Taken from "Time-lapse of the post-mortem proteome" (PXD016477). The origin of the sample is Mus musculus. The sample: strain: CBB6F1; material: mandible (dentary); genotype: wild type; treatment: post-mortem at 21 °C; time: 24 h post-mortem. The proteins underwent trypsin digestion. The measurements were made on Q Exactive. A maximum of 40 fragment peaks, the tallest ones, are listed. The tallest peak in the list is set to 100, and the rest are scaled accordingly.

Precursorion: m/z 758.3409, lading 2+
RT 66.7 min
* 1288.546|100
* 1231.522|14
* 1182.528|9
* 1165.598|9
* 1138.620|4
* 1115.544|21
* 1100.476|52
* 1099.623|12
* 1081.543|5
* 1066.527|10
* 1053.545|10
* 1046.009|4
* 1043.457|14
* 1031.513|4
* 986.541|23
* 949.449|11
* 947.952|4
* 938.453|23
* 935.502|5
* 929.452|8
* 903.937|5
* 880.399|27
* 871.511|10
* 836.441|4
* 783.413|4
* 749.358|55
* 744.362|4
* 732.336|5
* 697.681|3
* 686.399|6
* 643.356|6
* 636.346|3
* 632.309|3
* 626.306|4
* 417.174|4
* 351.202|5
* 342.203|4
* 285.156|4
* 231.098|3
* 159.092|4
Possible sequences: {"VQGMGYMPSASMTR": "90%"}
Mods: none
Theoretical neutral mass: 1514.6680 Da
Matched intensity: 53%
Cleavages seen: 6 of 13
Protein match: Protein NDRG1 (Ndrg1, Q62433)
Position in protein: 309-322
Taxon: Mus musculus
Precursor neutral mass: 1514.667 Da
Residues the ladder does not order: V1-Q2, P8-R14
Ion assignments: 1288.546: y12, 749.358: y7, 1100.476: y10, 880.399: y8, 1043.457: y9, 1231.522: y11, 732.336: y7-17, 285.156: b3